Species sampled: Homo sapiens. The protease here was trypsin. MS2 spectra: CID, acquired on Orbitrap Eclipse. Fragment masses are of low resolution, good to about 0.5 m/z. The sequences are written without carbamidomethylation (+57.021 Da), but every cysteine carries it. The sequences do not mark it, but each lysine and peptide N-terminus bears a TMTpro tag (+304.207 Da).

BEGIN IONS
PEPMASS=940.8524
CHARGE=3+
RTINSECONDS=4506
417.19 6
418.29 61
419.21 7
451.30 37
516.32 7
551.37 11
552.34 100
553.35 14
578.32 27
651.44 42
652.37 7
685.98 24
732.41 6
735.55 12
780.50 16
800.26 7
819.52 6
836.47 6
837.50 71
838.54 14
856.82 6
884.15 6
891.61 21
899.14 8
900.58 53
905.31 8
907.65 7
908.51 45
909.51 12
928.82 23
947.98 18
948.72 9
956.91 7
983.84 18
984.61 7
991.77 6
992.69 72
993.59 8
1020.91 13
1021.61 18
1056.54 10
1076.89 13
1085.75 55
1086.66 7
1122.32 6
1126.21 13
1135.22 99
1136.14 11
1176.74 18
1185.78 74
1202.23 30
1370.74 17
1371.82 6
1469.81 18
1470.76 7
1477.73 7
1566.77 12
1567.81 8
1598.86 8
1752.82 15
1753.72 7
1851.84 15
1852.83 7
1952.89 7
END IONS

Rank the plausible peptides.
ICPGPVQSNIVENSLAGEVTK (confidence 0.99)

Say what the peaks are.
y1 = 451.30; y2 = 552.34; y3 = 651.44; y4 = 780.50; y5 = 837.50; y6 = 908.51; y7 = 1021.61; y19++ = 1122.32; y20++ = 1202.23; b1 = 418.29; b2 = 578.32; b4 = 732.41; b7 = 1056.54; b10 = 1370.74; b10++ = 685.98; b11 = 1469.81; b11++ = 735.55; b12 = 1598.86; b13++ = 856.82; b14++ = 900.58; b15++ = 956.91; b16++ = 992.69; b17++ = 1020.91; b18++ = 1085.75; b19++ = 1135.22; b20++ = 1185.78; y5-H2O = 819.52; b14-H2O++ = 891.61; b15-H2O++ = 947.98; b19-H2O++ = 1126.21; b20-H2O++ = 1176.74; y2 isotope = 553.35; y3 isotope = 652.37; y5 isotope = 838.54; y6 isotope = 909.51; b10 isotope = 1371.82; b11 isotope = 1470.76

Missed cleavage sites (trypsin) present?
Missed cleavages: none.

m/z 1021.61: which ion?
The peak at m/z 1021.61 comes from y7, that is, the last 7 residues (LAGEVTK), charge 1+.

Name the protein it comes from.
Dehydrogenase/reductase SDR family member 7 (DHRS7, Q9Y394), residues 232 to 252.

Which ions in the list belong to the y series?
y1, y2, y3, y4, y5, y6, y7, y19 and y20.